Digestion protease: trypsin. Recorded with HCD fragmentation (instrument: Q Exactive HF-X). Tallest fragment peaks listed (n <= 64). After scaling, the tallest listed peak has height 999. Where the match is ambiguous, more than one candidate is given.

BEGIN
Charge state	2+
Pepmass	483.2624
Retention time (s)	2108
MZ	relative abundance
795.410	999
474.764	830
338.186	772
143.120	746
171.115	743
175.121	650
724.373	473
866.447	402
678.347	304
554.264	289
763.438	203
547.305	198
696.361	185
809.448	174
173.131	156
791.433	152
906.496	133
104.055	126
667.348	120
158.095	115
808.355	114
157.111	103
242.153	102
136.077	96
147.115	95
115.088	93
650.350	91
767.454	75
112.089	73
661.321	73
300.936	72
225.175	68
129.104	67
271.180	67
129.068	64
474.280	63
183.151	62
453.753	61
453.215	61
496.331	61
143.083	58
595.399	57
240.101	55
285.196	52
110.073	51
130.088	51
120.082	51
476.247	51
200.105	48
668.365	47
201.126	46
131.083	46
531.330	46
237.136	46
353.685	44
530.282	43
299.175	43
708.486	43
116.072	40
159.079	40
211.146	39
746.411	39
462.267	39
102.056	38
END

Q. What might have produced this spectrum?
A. VAAGLTDYR
Confidence in the match: 99%
Could also be: n/a

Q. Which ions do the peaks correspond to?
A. y1 at 175.121 | y2 at 338.186 | y3 at 453.215 | y4 at 554.264 | y5 at 667.348 | y6 at 724.373 | y7 at 795.410 | y8 at 866.447 | b2 at 171.115 | b3 at 242.153 | b4 at 299.175 | y1-H2O at 157.111 | y1-NH3 at 158.095 | y6-H2O^2 at 353.685 | a2 at 143.120 | a4 at 271.180 | AA-CO internal at 115.088 | AG internal at 129.068 | AA internal at 143.083 | AAG internal at 200.105 | immonium R-NH3 at 112.089 | immonium Y at 136.077